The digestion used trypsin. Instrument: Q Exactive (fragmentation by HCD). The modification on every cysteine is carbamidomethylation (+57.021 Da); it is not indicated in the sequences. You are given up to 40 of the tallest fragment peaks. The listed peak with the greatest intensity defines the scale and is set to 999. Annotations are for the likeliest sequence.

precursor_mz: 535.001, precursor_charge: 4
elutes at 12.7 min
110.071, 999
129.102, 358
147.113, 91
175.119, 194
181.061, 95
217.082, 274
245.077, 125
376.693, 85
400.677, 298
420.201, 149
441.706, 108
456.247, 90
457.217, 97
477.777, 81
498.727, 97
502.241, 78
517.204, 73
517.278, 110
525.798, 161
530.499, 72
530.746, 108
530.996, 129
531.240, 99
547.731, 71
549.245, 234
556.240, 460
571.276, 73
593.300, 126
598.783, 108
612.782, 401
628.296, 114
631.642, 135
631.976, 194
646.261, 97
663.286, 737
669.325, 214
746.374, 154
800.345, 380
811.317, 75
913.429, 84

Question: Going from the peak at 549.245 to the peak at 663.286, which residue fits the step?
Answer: With a residue mass of 114.043, asparagine (N) matches the gap of 114.041.

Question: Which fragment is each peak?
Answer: imm(H) = 110.071, y1 = 175.119, a2 = 217.082, b2 = 245.077, y6++ = 400.677, y3 = 420.201, b7++ = 441.706, NDII internal = 456.247, y7++ = 457.217, b8++ = 498.727, precursor-H2O++++ = 530.499, precursor-NH3++++ = 530.746, precursor-NH3++++ M+1 = 530.996, b9-NH3++ = 547.731, y4 = 549.245, b9++ = 556.240, y9++ = 571.276, y14+++ = 593.300, b10++ = 612.782, y10++ = 628.296, y15+++ = 631.642, y15+++ M+1 = 631.976, y5-NH3 = 646.261, y5 = 663.286, b11++ = 669.325, y6 = 800.345, y7 = 913.429

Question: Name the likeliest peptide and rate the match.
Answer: DEN[Deamidated]KRTHNDIIHNENMR
ID confidence: probable